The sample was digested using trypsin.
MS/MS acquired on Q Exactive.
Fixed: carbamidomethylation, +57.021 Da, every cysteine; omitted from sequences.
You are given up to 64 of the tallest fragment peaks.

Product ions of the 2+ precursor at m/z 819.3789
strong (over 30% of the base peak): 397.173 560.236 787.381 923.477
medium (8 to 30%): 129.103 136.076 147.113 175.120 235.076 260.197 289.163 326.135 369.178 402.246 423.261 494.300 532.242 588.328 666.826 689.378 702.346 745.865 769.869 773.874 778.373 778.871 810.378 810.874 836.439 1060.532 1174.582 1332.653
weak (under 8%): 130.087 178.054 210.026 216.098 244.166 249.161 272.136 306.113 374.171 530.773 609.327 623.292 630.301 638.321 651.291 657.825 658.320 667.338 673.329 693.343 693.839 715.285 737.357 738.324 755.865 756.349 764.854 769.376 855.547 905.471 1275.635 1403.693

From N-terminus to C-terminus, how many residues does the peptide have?
A total of 14 residues.

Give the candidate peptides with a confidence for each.
M[Oxidation]SAGTNHSFTWLNR (0.99)

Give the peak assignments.
y1 175.120, y2 289.163, y3 402.246, y4 588.328, y5 689.378, y6 836.439, y7 923.477, y8 1060.532, y8(2+) 530.773, y9 1174.582, y10 1275.635, y10(2+) 638.321, y11 1332.653, y11(2+) 666.826, y12 1403.693, y12(2+) 702.346, y13(2+) 745.865, b2 235.076, b3 306.113, b7 715.285, y2-17 272.136, y7-18 905.471, y11-18(2+) 657.825, y11-17(2+) 658.320, y12-18(2+) 693.343, y12-17(2+) 693.839, y13-17(2+) 737.357, b7-64 651.291, b8-64 738.324, prec-64(2+) 787.381, prec-18(2+) 810.378, prec-17(2+) 810.874, int. TN 216.098

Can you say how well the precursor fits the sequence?
The calculated m/z comes out at 819.3781, for an error of +1.0 ppm.

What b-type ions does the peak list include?
b2, b3 and b7.

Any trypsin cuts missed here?
None.